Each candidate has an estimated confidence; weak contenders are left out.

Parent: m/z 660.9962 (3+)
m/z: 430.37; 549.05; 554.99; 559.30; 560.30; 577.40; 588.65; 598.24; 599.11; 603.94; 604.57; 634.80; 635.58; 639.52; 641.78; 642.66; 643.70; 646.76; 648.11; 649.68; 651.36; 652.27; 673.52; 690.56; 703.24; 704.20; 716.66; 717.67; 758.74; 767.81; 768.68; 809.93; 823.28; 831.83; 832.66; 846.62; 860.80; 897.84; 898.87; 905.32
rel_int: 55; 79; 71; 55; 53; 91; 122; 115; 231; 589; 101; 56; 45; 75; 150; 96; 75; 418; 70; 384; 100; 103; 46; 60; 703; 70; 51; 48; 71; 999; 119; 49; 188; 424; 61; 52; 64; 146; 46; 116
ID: GDFQELDQMEAVKPFVK
Estimated probability: 90%
Modifications: none
Theoretical neutral mass: 1979.9663 Da
Explained intensity: 53%
Bonds covered: 5 of 16
Stretches of unproven order: G1-D2, D7-K17
Annotation:
559.30: b5-H2O
577.40: b5
603.94: y15 3+
646.76: y11 2+
703.24: y12 2+
767.81: y13 2+
831.83: y14 2+
905.32: y15 2+

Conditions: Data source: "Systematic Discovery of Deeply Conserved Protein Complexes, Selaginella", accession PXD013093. The material is from Selaginella moellendorffii. Recorded for this sample: run type: fraction series; material: green tissue; extract: native protein extract, size exclusion chromatography; fraction: SEC fraction 20. The proteins underwent trypsin digestion. What were the spectra measured on? Orbitrap Fusion Lumos. Low-resolution MS/MS; allow 0.5 m/z on fragment masses.